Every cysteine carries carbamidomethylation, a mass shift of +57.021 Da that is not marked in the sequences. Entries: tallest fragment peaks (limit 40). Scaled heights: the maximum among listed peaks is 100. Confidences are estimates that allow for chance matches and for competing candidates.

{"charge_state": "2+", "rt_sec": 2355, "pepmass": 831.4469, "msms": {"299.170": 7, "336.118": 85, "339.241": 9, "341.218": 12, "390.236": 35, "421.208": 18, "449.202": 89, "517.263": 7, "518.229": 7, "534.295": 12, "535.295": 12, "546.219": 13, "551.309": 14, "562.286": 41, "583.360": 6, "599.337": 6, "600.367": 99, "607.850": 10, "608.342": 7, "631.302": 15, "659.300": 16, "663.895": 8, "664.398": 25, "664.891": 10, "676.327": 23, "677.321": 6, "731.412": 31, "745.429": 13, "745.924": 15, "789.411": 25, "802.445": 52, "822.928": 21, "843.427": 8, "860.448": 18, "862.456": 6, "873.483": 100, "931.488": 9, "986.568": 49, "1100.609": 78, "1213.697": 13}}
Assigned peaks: 299.17 -> int. NLA, 336.12 -> b_3, 341.22 -> int. LIN, 390.24 -> y_3, 421.21 -> a_4, 449.20 -> b_4, 562.29 -> b_5, 600.37 -> y_5, 659.30 -> b_6-NH3, 663.90 -> y_12^2, 676.33 -> b_6, 731.41 -> y_6, 745.43 -> y_13^2, 789.41 -> b_7, 802.45 -> y_7, 822.93 -> precursor-NH3^2, 843.43 -> b_8-NH3, 860.45 -> b_8, 873.48 -> y_8, 931.49 -> b_9, 986.57 -> y_9, 1100.61 -> y_10, 1213.70 -> y_11
Match: GDYLINLAAMPIKDK
Match confidence: confident, 99%
Monoisotopic mass: 1660.8858 Da; Precursor mass error: -4.0 ppm; Share of listed intensity explained: 83%; Cleavages seen: 10 of 14; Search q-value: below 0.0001; Residues the ladder does not order: G1-D2, P11-I12, K13-K15

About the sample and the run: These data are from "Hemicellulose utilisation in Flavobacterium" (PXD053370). The analysed material came from Flavobacterium sp. F52. The sample: strain: DSM2064 (UW101); material: whole cells; medium: minimal A medium with xyloglucan. Protein digestion was performed with trypsin. Note that the instrument was Orbitrap Fusion.